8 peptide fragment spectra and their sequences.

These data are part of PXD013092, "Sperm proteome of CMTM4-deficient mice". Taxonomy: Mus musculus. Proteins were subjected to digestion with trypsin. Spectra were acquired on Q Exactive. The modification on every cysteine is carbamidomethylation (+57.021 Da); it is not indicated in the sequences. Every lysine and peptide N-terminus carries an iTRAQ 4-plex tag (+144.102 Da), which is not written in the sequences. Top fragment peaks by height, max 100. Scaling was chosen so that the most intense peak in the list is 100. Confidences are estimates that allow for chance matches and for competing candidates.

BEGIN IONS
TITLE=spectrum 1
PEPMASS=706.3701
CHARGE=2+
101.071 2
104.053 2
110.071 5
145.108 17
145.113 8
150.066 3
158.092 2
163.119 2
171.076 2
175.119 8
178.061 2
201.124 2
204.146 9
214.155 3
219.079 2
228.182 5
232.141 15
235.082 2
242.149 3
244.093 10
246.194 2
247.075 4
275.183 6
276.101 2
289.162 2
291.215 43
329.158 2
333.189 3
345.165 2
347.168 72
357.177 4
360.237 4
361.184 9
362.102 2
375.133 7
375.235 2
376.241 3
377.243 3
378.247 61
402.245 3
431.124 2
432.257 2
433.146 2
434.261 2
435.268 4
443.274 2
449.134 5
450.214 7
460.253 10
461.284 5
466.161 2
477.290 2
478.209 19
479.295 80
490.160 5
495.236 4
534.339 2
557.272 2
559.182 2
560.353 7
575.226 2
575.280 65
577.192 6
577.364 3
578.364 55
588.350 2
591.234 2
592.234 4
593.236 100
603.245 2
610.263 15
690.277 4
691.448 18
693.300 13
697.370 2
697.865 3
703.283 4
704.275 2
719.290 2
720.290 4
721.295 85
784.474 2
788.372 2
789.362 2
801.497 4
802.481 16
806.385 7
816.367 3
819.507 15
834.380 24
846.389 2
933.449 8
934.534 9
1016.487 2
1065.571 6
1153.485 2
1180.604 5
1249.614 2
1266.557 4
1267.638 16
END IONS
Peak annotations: 101.071 (imm. Q) | 104.053 (imm. M) | 145.108 (cleaved tag) | 201.124 (int(VT)) | 204.146 (a1) | 214.155 (int(QI-CO)) | 219.079 (int(DM-CO)) | 232.141 (b1) | 242.149 (int(QI)) | 244.093 (int(DQ)) | 247.075 (int(DM)) | 291.215 (y1) | 329.158 (b2-H2O) | 347.168 (b2) | 357.177 (int(DQI)) | 360.237 (y2-H2O) | 362.102 (int(DMD)) | 375.133 (int(MDQ)) | 378.247 (y2) | 450.214 (a3) | 461.284 (y3-H2O) | 478.209 (b3) | 479.295 (y3) | 490.160 (int(DMDQ)) | 560.353 (y4-H2O) | 575.226 (b4-H2O) | 578.364 (y4) | 593.236 (b4) | 691.448 (y5) | 693.300 (a5) | 697.370 (prec-H2O++) | 697.865 (prec-NH3++) | 703.283 (b5-H2O) | 704.275 (b5-NH3) | 721.295 (b5) | 801.497 (y6-H2O) | 802.481 (y6-NH3) | 806.385 (a6) | 816.367 (b6-H2O) | 819.507 (y6) | 834.380 (b6) | 933.449 (b7) | 934.534 (y7) | 1016.487 (b8-H2O) | 1065.571 (y8) | 1180.604 (y9)
Leading candidate: SDMDQIVTSK (confidence 99%)
Molecular formula: C53[13C]6H102N14[15N]2O21S
Protein: Protein Niban 1 (Niban1, Q3UW53)

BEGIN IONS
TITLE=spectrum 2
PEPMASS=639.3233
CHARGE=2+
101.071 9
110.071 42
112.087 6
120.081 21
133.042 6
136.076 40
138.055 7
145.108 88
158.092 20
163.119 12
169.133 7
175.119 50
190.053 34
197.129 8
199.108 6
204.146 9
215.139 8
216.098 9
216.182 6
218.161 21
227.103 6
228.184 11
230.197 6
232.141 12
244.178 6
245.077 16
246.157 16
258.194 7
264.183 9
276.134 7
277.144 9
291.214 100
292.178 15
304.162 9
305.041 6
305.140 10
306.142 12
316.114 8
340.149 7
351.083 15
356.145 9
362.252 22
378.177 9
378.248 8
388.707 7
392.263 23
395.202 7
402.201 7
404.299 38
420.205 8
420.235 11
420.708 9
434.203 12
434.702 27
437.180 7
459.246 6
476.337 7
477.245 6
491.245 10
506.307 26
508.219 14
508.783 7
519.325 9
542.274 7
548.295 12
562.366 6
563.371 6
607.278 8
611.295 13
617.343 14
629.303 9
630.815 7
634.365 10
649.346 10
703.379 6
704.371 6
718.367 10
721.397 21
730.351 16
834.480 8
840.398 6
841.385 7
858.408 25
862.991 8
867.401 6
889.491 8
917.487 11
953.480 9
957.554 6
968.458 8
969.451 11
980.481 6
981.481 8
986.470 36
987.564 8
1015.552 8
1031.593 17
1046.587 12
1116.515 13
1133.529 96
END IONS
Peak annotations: 101.071 (imm. Q) | 112.087 (imm. R-NH3) | 120.081 (imm. F) | 136.076 (imm. Y) | 145.108 (cleaved tag) | 158.092 (y1-NH3) | 175.119 (y1) | 232.141 (y2) | 264.183 (a1) | 292.178 (b1) | 378.177 (y3-NH3) | 395.202 (y3) | 420.235 (b2) | 420.708 (y7-H2O++) | 542.274 (y4) | 548.295 (b3) | 611.295 (y5-H2O) | 629.303 (y5) | 630.815 (prec-NH3++) | 649.346 (b4) | 718.367 (b5-H2O) | 730.351 (y6) | 840.398 (y7-H2O) | 841.385 (y7-NH3) | 858.408 (y7) | 968.458 (y8-H2O) | 969.451 (y8-NH3) | 986.470 (y8)
Leading candidate: FQQTSFYGR (confidence 99%)
Molecular formula: C56[13C]3H84N15[15N]O16
Protein: Sideroflexin-5 (Sfxn5, Q925N0)

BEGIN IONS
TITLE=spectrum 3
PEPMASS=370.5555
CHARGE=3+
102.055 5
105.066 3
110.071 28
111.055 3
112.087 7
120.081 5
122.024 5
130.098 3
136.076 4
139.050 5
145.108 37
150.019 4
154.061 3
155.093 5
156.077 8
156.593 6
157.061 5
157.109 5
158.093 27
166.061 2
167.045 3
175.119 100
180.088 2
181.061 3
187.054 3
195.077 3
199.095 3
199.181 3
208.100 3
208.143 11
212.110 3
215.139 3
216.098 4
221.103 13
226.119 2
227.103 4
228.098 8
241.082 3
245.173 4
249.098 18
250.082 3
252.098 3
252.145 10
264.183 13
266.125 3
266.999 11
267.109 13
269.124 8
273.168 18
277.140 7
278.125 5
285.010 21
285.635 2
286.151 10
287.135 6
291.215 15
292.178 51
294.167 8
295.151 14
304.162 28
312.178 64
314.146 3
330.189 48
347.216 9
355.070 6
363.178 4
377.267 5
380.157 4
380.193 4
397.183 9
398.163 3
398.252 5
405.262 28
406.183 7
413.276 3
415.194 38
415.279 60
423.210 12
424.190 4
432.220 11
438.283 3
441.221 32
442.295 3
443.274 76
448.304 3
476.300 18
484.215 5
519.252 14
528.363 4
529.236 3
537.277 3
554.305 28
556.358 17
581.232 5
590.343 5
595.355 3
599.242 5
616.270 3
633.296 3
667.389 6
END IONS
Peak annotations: 102.055 (imm. E) | 110.071 (imm. H) | 112.087 (imm. R-NH3) | 145.108 (cleaved tag) | 156.593 (y2++) | 157.109 (y1-H2O) | 158.093 (y1-NH3) | 175.119 (y1) | 212.110 (y3-H2O++) | 245.173 (a1) | 249.098 (int(EH-H2O)) | 267.109 (int(EH)) | 273.168 (b1) | 294.167 (y2-H2O) | 295.151 (y2-NH3) | 312.178 (y2) | 330.189 (b2) | 380.193 (int(LEH)) | 415.279 (a3) | 423.210 (y3-H2O) | 424.190 (y3-NH3) | 441.221 (y3) | 443.274 (b3) | 528.363 (a4) | 537.277 (y4-NH3) | 554.305 (y4) | 556.358 (b4) | 667.389 (y5)
Leading candidate: QGILLEHR (confidence 99%)
Molecular formula: C46[13C]3H84N15[15N]O13
Protein: Peroxiredoxin-like 2A (Prxl2a, Q9CYH2)

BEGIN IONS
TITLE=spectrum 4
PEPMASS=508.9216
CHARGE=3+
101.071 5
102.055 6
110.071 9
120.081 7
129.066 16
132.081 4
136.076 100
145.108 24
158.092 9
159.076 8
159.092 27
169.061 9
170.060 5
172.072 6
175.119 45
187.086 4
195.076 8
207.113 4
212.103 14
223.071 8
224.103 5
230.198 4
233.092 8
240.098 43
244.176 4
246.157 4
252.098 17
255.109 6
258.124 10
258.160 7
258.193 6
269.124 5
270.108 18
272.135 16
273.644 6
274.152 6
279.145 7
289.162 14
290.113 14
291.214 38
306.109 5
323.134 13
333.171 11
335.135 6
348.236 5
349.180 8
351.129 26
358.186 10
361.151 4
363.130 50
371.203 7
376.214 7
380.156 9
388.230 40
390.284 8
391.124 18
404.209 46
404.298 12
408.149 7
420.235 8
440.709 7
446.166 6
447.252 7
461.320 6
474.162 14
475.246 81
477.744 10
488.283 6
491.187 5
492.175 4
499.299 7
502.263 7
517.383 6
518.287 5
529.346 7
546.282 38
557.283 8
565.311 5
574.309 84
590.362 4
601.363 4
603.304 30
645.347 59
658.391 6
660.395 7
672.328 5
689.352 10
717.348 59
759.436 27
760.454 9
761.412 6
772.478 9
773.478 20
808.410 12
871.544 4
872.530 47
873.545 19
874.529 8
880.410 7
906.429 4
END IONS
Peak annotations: 101.071 (int(AG-CO)) | 129.066 (int(AG)) | 136.076 (imm. Y) | 145.108 (cleaved tag) | 158.092 (y1-NH3) | 159.092 (imm. W) | 172.072 (int(GN)) | 175.119 (y1) | 258.124 (int(AW)) | 272.135 (y2-NH3) | 279.145 (y4-NH3++) | 289.162 (y2) | 333.171 (b2) | 335.135 (int(GNY)) | 371.203 (y3-NH3) | 376.214 (a3) | 388.230 (y3) | 404.209 (b3) | 447.252 (a4) | 475.246 (b4) | 518.287 (a5) | 546.282 (b5) | 557.283 (y4-NH3) | 574.309 (y4) | 603.304 (b6) | 645.347 (y5) | 689.352 (a7) | 717.348 (b7) | 808.410 (y6) | 880.410 (b8)
Leading candidate: GMAAAGNYAWVNR (confidence 99%)
Molecular formula: C64[13C]3H101N20[15N]O18S
Protein: RNA-splicing ligase RtcB homolog (Rtcb, Q99LF4)

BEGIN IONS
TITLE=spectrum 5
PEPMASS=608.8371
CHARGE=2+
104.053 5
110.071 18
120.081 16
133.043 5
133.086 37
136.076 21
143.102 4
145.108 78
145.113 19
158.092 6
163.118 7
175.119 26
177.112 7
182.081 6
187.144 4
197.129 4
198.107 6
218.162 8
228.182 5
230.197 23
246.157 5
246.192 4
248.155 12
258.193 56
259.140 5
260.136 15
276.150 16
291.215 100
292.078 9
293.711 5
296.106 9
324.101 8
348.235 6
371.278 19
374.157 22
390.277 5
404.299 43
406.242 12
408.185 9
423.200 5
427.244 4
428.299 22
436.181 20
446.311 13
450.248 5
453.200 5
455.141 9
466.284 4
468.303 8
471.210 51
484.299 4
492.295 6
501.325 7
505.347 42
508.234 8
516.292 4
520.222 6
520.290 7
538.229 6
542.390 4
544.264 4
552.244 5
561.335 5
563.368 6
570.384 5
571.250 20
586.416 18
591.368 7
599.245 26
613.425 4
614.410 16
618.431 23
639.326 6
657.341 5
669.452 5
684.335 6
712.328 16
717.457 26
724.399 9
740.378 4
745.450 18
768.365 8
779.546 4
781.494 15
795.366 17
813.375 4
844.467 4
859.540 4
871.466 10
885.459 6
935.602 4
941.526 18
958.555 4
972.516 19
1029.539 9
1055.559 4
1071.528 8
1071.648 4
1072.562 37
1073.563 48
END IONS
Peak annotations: 104.053 (imm. M) | 133.043 (imm. C(cam)) | 136.076 (imm. Y) | 145.108 (cleaved tag) | 248.155 (a1) | 276.150 (b1) | 291.215 (y1) | 404.299 (y2) | 408.185 (a2) | 436.181 (b2) | 505.347 (y3) | 571.250 (a3) | 599.245 (b3) | 618.431 (y4) | 684.335 (a4) | 712.328 (b4) | 781.494 (y5) | 795.366 (b5-H2O) | 813.375 (b5) | 941.526 (y6)
Leading candidate: MCYLTIK (confidence 99%)
Molecular formula: C49[13C]6H93N11[15N]2O13S2

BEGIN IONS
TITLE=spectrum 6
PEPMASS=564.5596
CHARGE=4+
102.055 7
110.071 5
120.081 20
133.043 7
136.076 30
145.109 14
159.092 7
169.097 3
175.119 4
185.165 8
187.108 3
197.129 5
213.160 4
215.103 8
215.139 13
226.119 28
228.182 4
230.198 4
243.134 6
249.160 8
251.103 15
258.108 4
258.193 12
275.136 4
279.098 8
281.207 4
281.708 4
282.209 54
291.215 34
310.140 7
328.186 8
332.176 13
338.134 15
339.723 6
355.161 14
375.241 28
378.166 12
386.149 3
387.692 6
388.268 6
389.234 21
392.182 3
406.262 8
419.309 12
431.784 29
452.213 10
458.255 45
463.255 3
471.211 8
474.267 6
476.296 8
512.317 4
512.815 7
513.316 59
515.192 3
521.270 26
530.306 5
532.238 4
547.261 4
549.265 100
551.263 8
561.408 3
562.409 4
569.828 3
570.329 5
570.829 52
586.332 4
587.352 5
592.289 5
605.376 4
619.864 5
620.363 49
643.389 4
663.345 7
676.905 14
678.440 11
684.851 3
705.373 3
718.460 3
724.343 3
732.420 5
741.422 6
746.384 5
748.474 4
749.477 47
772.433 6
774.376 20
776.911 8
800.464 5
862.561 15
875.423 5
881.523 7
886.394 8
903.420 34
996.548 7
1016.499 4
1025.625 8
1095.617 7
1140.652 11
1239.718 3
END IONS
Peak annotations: 102.055 (imm. E) | 133.043 (imm. C(cam)) | 136.076 (imm. Y) | 145.109 (cleaved tag) | 185.165 (int(IV-CO)) | 187.108 (int(VD-CO)) | 213.160 (int(IV)) | 215.103 (int(VD)) | 215.139 (int(EI-CO)) | 226.119 (int(PQ)) | 230.198 (a1) | 243.134 (int(EI)) | 251.103 (int(DY-CO)) | 258.108 (int(QE)) | 258.193 (b1) | 279.098 (int(DY)) | 282.209 (y2++) | 291.215 (y1) | 328.186 (int(IVD)) | 339.723 (y3++) | 355.161 (int(PQE)) | 375.241 (y4++) | 378.166 (int(VDY)) | 386.149 (int(CPQ)) | 389.234 (b2) | 392.182 (int(DYI)) | 431.784 (y5++) | 513.316 (y6++) | 515.192 (int(CPQE)) | 521.270 (a3) | 549.265 (b3) | 570.829 (y7++) | 620.363 (y8++) | 676.905 (y9++) | 678.440 (y3) | 732.420 (y10-H2O++) | 741.422 (y10++) | 746.384 (a5) | 749.477 (y4) | 774.376 (b5) | 862.561 (y5) | 875.423 (a6) | 886.394 (b6-NH3) | 903.420 (b6) | 1016.499 (b7) | 1025.625 (y6) | 1140.652 (y7) | 1239.718 (y8)
Leading candidate: LMCPQEIVDYIADKK (confidence 99%)
Molecular formula: C92[13C]9H167N22[15N]3O28S2
Protein: Acyl carrier protein, mitochondrial (Ndufab1, Q9CR21)

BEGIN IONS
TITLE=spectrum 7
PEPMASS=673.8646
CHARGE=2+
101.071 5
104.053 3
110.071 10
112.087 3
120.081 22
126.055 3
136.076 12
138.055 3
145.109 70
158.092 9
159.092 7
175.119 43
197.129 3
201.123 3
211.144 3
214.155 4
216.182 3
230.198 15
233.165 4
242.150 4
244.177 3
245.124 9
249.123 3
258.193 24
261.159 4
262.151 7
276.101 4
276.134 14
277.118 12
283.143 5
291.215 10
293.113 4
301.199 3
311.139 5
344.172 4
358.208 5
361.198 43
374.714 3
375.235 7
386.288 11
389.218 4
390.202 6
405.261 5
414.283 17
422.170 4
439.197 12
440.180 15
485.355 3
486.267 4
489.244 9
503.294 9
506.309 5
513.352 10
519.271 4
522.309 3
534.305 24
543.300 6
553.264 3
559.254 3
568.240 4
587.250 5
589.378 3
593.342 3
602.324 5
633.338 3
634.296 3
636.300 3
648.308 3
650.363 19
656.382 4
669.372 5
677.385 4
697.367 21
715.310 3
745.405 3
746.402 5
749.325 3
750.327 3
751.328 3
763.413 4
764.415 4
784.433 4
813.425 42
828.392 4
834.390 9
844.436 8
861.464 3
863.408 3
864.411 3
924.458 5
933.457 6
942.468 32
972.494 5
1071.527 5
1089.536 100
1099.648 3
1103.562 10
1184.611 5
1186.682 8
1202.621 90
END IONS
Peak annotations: 101.071 (imm. Q) | 112.087 (imm. R-NH3) | 120.081 (imm. F) | 136.076 (imm. Y) | 145.109 (cleaved tag) | 158.092 (y1-NH3) | 175.119 (y1) | 201.123 (int(IS)) | 214.155 (int(QI-CO)) | 230.198 (a1) | 242.150 (int(QI)) | 245.124 (y2-NH3) | 249.123 (int(FE-CO)) | 258.193 (b1) | 262.151 (y2) | 276.134 (int(FQ)) | 277.118 (int(FE)) | 283.143 (int(YF-CO)) | 293.113 (int(EY)) | 311.139 (int(YF)) | 358.208 (y3-NH3) | 375.235 (y3) | 389.218 (int(FQI)) | 405.261 (b2) | 422.170 (int(FEY-H2O)) | 439.197 (int(YFQ)) | 440.180 (int(FEY)) | 486.267 (y4-NH3) | 503.294 (y4) | 506.309 (a3) | 534.305 (b3) | 568.240 (int(EYFQ)) | 587.250 (int(FEYF)) | 633.338 (y5-NH3) | 650.363 (y5) | 669.372 (a4) | 697.367 (b4) | 813.425 (y6) | 844.436 (b5) | 924.458 (y7-H2O) | 942.468 (y7) | 972.494 (b6) | 1071.527 (y8-H2O) | 1089.536 (y8)
Leading candidate: IFEYFQISR (confidence 99%)
Molecular formula: C62[13C]3H95N14[15N]O16
Protein: Protein disulfide-isomerase-like protein of the testis (Pdilt, Q9DAN1)

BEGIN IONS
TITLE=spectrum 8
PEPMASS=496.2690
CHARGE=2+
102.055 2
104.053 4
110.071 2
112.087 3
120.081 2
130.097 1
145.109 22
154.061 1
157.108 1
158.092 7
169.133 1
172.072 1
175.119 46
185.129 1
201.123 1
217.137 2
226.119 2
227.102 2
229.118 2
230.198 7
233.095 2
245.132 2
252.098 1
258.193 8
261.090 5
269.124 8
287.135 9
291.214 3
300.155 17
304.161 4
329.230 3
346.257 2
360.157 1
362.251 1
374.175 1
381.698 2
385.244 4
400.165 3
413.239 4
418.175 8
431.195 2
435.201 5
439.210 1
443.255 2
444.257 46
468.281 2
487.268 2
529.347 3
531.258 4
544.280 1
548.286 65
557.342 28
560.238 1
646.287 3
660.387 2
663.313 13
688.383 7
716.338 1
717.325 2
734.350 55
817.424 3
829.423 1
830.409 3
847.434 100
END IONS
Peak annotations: 102.055 (imm. E) | 104.053 (imm. M) | 112.087 (imm. R-NH3) | 145.109 (cleaved tag) | 157.108 (y1-H2O) | 158.092 (y1-NH3) | 175.119 (y1) | 201.123 (int(DL-CO)) | 217.137 (int(LM-CO)) | 229.118 (int(DL)) | 230.198 (a1) | 233.095 (int(ME-CO)) | 245.132 (int(LM)) | 258.193 (b1) | 261.090 (int(ME)) | 287.135 (y2-NH3) | 300.155 (int(ADL)) | 304.161 (y2) | 329.230 (b2) | 360.157 (int(DLM)) | 374.175 (int(LME)) | 418.175 (y3-NH3) | 431.195 (int(ADLM)) | 435.201 (y3) | 444.257 (b3) | 487.268 (prec-H2O++) | 529.347 (a4) | 531.258 (y4-NH3) | 548.286 (y4) | 557.342 (b4) | 646.287 (y5-NH3) | 660.387 (a5) | 663.313 (y5) | 688.383 (b5) | 716.338 (y6-H2O) | 717.325 (y6-NH3) | 734.350 (y6) | 817.424 (b6)
Leading candidate: LADLMER (confidence 99%)
Molecular formula: C39[13C]3H74N11[15N]O13S